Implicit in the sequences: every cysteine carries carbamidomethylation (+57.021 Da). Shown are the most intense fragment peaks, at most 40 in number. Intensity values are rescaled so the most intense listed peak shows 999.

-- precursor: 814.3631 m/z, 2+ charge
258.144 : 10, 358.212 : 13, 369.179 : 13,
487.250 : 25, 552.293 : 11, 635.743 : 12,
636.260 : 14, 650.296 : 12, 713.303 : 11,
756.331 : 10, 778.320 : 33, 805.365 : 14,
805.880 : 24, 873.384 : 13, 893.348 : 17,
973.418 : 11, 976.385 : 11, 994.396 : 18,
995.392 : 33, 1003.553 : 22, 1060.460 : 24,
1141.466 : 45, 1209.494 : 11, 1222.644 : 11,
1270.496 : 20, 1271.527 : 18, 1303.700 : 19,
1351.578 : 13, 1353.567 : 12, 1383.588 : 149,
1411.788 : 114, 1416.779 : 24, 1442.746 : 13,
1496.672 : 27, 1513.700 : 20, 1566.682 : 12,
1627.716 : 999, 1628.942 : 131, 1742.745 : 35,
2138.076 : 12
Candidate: MLLEFTDTSYEEK plus a sodium ion in place of a proton (+21.982 Da), site not determined (0.90)
Protein: Glutathione S-transferase Mu 5 (Gstm5, P48774); Residues: 22-34
Explained peaks: 258.144 = y2-H2O; 358.212 = b3; 487.250 = b4; 756.331 = y6; 805.365 = precursor-H2O(2+); 893.348 = y7; 973.418 = b8; 976.385 = y8-H2O; 994.396 = y8; 1060.460 = b9; 1141.466 = y9; 1270.496 = y10; 1383.588 = y11; 1496.672 = y12; 1627.716 = precursor

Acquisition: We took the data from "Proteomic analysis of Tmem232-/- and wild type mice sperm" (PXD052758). Sampled organism(s): Mus musculus. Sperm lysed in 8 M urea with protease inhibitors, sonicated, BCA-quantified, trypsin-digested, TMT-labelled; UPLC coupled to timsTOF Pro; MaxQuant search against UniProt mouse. Sample conditions: material: sperm from caudal epididymis; time: 8 weeks old; multiplexed genotypes: Tmem232 knockout and wild type. Protein digestion was performed with trypsin. The spectra were recorded on timsTOF Pro. Charge deconvolution was applied to those fragments whose charge was readable.